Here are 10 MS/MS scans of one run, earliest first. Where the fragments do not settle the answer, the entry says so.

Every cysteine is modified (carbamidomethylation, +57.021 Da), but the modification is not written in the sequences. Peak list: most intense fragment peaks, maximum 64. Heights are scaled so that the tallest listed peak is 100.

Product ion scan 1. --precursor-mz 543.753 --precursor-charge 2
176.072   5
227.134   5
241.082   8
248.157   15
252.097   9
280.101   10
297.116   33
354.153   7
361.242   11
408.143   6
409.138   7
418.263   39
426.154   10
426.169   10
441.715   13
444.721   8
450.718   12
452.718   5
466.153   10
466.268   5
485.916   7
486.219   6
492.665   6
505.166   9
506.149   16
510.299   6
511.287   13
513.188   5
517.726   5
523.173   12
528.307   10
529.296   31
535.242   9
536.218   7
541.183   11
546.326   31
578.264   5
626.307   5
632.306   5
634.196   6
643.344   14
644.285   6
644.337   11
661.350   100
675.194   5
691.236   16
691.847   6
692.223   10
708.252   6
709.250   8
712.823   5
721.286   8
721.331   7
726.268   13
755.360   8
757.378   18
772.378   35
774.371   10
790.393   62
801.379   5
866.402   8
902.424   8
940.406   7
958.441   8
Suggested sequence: (-18.01)-EGQEDQGLTK - 75%
Marked peaks: y2 (248.157); y3 (361.242); y4 (418.263); y5 (546.326); y6 (661.350); y7 (790.393); b3 (297.116); b4 (426.169); b5 (541.183); b7 (726.268); b9 (940.406); y5-18 (528.307); y5-17 (529.296); y6-18 (643.344); y6-17 (644.337); y7-18 (772.378); y8-18^2+ (450.718); y9-17 (958.441); b4-17 (409.138); b5-18 (523.173); b7-18 (708.252); b7-17 (709.250); precursor-17^2+ (535.242)

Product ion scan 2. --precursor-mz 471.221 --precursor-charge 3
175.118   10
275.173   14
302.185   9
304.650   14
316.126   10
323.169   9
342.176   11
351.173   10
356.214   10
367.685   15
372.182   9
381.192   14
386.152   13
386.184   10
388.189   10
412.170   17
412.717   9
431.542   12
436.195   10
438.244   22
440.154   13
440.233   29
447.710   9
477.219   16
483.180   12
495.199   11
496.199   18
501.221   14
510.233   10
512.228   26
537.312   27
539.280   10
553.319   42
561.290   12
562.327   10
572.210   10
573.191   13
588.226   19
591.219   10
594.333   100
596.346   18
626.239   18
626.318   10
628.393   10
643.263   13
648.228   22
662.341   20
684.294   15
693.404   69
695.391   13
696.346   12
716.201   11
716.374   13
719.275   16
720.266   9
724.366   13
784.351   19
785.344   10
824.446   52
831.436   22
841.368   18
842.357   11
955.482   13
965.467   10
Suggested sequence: AGT(-18.01)NMMMVGVHGPK - 35%
Marked peaks: y4 (438.244); y5 (537.312); y6 (594.333); y7 (693.404); y8 (824.446); y9 (955.482); b6 (588.226); b7 (719.275); b5-17 (440.154); int GT(-18.01)NM (386.152)

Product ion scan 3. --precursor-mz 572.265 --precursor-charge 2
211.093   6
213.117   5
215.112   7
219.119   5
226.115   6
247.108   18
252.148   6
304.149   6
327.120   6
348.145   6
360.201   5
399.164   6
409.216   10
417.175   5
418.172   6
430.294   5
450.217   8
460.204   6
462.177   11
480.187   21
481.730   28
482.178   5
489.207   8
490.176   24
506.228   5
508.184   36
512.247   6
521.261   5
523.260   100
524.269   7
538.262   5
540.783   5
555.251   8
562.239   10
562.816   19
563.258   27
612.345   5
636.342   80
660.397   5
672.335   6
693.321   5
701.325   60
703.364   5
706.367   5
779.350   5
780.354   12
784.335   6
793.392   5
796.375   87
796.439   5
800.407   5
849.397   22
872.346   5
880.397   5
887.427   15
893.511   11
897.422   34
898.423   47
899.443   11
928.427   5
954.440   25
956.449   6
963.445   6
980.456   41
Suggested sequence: (+26.02)-YGTCIYQGR - 85%
Marked peaks: y3 (360.201); y4 (523.260); y5 (636.342); y6 (796.375); y7 (897.422); y8 (954.440); b2 (247.108); b4 (508.184); b6 (784.335); y2-17 (215.112); y4-17 (506.228); y6-17 (779.350); y7-17 (880.397); b4-18 (490.176); a4 (480.187); precursor-18^2+ (563.258)

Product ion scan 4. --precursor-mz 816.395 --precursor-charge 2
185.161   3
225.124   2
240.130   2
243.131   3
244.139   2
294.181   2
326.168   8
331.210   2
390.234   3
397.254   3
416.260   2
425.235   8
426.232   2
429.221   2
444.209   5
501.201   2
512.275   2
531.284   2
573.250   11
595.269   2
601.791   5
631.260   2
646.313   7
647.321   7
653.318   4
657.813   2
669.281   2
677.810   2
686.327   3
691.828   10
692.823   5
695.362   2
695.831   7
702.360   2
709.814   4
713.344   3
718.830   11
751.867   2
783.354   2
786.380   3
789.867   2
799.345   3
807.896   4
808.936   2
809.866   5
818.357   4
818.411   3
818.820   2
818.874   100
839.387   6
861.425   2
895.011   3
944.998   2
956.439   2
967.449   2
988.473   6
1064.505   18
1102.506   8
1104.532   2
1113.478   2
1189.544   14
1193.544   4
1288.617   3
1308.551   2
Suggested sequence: ELTVSNNDIN(+0.98)EAGVR - 95%
Marked peaks: y3 (331.210); y5 (531.284); y6 (646.313); y9 (988.473); y10 (1102.506); y11 (1189.544); y11^2+ (595.269); y12 (1288.617); y14^2+ (751.867); b2 (243.131); y13-18^2+ (686.327); b2-18 (225.124); b3-18 (326.168); b4-18 (425.235); b5-18 (512.275); precursor-17^2+ (807.896)

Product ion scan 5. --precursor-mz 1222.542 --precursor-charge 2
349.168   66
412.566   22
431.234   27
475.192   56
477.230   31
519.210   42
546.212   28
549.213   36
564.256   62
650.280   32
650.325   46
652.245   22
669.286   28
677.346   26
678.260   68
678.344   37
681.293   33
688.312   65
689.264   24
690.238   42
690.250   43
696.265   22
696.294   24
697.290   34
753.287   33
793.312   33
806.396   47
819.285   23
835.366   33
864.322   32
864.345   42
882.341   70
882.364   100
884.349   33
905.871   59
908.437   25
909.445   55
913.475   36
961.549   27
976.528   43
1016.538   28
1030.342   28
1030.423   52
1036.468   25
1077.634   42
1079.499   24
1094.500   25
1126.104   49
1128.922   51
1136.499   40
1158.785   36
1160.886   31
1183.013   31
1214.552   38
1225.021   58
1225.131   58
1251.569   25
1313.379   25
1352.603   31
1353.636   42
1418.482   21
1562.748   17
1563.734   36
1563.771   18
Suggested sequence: ATYSSGEGEPLTGDATTELSQDSK - 90%
Marked peaks: y3 (349.168); y4 (477.230); y5 (564.256); y6 (677.346); y7 (806.396); y12 (1251.569); y13 (1352.603); y15 (1562.748); y22^2+ (1136.499); b7 (696.294); b9 (882.341); b7-18 (678.260); b9-18 (864.345)

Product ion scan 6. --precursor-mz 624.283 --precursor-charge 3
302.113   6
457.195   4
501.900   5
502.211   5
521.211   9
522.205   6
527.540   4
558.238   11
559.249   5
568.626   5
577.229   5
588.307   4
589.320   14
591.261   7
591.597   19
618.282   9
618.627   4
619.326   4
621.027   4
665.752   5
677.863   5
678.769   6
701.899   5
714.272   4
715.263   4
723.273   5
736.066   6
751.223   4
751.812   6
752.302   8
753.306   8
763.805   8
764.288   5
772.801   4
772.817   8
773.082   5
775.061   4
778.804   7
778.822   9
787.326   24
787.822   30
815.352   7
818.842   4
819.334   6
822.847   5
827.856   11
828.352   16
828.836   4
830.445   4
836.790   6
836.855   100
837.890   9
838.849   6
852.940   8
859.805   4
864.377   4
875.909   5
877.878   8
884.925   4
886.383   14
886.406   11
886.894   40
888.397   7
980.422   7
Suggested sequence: VVVAENFDEIVNNENK and a calcium ion in place of two protons (+37.947 Da), position not fixed by the fragments - 40%
Marked peaks: y5 (618.282); y7 (830.445); y12^2+ (751.812); y13^2+ (787.326); y14^2+ (836.855); y14^3+ (558.238); y15^2+ (886.383); y15^3+ (591.261); y11-17^2+ (678.769); y13-17^2+ (778.804); y14-18^2+ (827.856); y14-17^2+ (828.352); y15-17^2+ (877.878); y13^2+ iso1 (787.822)

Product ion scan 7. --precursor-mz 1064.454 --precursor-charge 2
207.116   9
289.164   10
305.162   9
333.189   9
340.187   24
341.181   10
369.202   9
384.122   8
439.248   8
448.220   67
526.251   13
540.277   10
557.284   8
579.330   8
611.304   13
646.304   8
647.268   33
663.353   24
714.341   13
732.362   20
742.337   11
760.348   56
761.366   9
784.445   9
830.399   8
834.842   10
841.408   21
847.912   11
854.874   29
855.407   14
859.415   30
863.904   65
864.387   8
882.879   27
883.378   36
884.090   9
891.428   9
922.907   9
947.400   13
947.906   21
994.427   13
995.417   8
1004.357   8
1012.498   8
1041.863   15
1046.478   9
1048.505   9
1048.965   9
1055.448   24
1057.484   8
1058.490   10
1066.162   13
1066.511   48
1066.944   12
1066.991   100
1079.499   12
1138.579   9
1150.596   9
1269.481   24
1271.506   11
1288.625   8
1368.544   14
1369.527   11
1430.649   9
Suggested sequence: SFEGPEIVDCDGCTIDWK - 90%
Marked peaks: y2 (333.189); y3 (448.220); y8 (994.427); y10 (1269.481); y11 (1368.544); y15^2+ (882.879); y16^2+ (947.400); b6 (647.268); b7 (760.348); b8 (859.415); b7-18 (742.337); b8-18 (841.408); precursor-18^2+ (1055.448); int PEI (340.187); y15^2+ iso1 (883.378); y16^2+ iso1 (947.906)

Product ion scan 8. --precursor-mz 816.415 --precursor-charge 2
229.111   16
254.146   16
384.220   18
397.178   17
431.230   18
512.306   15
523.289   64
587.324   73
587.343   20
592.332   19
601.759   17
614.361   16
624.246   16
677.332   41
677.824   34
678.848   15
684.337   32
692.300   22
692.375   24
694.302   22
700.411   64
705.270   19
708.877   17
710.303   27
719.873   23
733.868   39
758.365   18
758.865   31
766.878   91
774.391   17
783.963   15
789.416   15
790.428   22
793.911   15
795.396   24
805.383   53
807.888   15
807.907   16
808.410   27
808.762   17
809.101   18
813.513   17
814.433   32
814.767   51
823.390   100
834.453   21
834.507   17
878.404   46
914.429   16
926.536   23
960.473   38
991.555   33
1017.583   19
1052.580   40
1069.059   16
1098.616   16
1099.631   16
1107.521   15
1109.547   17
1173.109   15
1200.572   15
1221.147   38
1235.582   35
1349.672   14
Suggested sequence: VPSIEFNANHPFLF - 75%
Marked peaks: y4 (523.289); y6 (774.391); y10 (1235.582); y13^2+ (766.878); b12^2+ (677.332); b13^2+ (733.868); y13-17^2+ (758.365); precursor-17^2+ (807.907); y13-17^2+ iso1 (758.865); precursor-17^2+ iso1 (808.410)

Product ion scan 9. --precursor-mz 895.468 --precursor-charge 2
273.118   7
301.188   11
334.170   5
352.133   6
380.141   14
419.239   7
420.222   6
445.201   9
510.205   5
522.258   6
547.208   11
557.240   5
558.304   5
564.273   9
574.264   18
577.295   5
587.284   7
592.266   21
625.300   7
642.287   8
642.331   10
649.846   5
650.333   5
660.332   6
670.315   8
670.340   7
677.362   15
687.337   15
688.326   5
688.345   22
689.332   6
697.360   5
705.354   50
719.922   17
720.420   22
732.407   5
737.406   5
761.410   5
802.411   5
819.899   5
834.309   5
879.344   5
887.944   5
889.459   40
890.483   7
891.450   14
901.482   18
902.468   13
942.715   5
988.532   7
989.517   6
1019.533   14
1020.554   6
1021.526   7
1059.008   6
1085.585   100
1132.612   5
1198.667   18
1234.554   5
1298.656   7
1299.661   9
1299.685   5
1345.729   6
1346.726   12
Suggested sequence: GSATQFLPVPELMPFR - 90%
Marked peaks: y3 (419.239); y7 (889.459); y8 (988.532); y9 (1085.585); y10 (1198.667); y11 (1345.729); y12^2+ (737.406); b5 (445.201); b6 (592.266); b7 (705.354); b8 (802.411); b9 (901.482); b6-18 (574.264); b7-18 (687.337); b7-17 (688.326); a7 (677.362)

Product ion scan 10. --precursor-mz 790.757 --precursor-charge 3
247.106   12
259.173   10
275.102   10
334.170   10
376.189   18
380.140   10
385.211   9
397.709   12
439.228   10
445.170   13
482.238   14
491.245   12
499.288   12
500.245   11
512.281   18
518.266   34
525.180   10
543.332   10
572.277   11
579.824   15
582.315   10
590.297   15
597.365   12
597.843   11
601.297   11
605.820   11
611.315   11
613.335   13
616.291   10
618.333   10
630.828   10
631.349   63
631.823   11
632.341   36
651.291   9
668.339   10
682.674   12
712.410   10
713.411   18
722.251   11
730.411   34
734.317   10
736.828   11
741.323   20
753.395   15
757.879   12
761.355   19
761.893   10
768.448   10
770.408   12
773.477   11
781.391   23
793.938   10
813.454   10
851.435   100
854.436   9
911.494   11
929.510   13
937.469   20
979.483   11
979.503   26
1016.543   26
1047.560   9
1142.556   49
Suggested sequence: SLVSMLVTQGLVYQGYLAANSR - 90%
Marked peaks: y3 (376.189); y7^2+ (397.709); y8 (851.435); y9 (979.503); y10 (1142.556); y14^2+ (770.408); b5 (518.266); b6 (631.349); b7 (730.411); b10 (1016.543); y14-17^2+ (761.893); b5-18 (500.245); b6-18 (613.335); b7-18 (712.410); b8-18 (813.454)

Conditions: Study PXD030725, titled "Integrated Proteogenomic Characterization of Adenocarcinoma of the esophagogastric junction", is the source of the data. The origin of the sample is Homo sapiens. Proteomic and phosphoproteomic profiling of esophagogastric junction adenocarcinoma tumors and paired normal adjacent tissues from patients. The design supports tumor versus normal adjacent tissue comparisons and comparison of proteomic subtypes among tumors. Sample conditions: material: esophagogastric junction tissue. Protease used: trypsin. Note that the instrument was autoflex.